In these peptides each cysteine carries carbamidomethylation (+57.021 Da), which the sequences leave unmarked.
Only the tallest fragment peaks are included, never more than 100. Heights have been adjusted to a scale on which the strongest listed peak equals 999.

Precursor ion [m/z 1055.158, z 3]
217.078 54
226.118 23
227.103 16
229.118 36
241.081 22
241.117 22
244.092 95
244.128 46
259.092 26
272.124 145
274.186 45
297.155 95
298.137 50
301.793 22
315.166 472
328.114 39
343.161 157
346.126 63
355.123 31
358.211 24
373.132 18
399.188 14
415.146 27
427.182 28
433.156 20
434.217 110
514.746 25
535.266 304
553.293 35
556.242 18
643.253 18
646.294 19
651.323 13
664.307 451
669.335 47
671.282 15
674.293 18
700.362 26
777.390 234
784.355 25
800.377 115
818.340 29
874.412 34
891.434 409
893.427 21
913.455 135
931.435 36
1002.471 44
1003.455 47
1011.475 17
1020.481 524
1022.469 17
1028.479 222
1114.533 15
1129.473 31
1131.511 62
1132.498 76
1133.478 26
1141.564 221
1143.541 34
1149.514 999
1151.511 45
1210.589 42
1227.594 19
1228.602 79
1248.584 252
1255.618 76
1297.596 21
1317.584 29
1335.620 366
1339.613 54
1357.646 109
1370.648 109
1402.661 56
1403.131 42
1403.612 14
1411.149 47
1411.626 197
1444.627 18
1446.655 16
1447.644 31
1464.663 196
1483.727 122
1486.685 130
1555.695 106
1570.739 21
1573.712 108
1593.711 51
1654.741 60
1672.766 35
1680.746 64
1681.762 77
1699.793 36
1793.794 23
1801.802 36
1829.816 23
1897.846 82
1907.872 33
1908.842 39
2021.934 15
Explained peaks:
y2+ 274.186
y3+ 434.217
y4+ 535.266
y5+ 664.307
y6+ 777.390
y7+ 891.434
y8+ 1020.481
y9+ 1149.514
y10+ 1248.584
y11+ 1335.620
y12+ 1464.663
y13+ 1593.711
y14+ 1680.746
y15+ 1793.794
y16+ 1908.842
y17+ 2021.934
y24++ 1411.149
b3+ 244.092
b4+ 343.161
b6+ 553.293
b7+ 700.362
b10+ 1011.475
b12+ 1255.618
b13+ 1370.648
b14+ 1483.727
b15+ 1570.739
b16+ 1699.793
y5-H2O+ 646.294
y7-NH3+ 874.412
y8-H2O+ 1002.471
y8-NH3+ 1003.455
y9-H2O+ 1131.511
y9-NH3+ 1132.498
y12-H2O+ 1446.655
y12-NH3+ 1447.644
y24-NH3++ 1402.661
b16-H2O+ 1681.762
b18-H2O+ 1897.846
b27-NH3++ 1486.685
a4+ 315.166
int(ID) 229.118
int(EE-H2O) 241.081
int(EE) 259.092
int(N[+0.9840]GV) 272.124
int(SEE-H2O) 328.114
int(SEE) 346.126
int(EEN-H2O) 355.123
int(PLF) 358.211
int(EEN) 373.132
int(SEES) 433.156
int(PLFSSH) 669.335
Candidates:
1. AN[+0.9840]GVPLFSSHMIDLSEESVEENIETCVR	almost certain, 98%
Theoretical neutral mass: 3162.4485 Da | Intensity explained: 72% | Bond coverage: 21 of 27 | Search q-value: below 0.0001 | Protein: Fructose-bisphosphate aldolase (SMACR_08213, A0A8S8ZDL3) | Position in protein: 135-162 | Organism: Sordaria macrospora | Observed mass: 3162.452 Da | Order not shown by the fragments: A1-G3, P5-L6, S8-H10, V27-R28

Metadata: The biological source of the sample is Sordaria macrospora. Conditions of this sample: strain: R19027 (wild type); genotype: wild type; genome: PRJNA391581; material: mycelium; time: 7 days; medium: BMM liquid medium; method: trypsin digestion, pH 8. For digestion, trypsin was used.